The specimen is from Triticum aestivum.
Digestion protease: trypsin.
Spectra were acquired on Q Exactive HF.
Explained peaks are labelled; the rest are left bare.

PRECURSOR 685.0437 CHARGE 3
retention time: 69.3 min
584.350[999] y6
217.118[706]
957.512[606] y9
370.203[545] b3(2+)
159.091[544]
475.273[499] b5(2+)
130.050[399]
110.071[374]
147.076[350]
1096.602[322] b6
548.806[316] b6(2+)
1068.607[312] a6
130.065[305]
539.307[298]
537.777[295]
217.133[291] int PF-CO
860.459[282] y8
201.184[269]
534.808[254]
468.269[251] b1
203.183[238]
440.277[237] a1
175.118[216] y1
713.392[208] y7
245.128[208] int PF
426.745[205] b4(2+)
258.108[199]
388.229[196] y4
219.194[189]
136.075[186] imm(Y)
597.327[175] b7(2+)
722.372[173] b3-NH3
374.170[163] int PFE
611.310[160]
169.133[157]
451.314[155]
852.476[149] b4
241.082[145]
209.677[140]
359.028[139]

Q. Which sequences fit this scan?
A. [iTRAQ8plex]-YRDLPFPFEPVGVGR [99%]

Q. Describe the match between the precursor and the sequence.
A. Theoretical m/z = 685.0439, thus error = -0.3 ppm.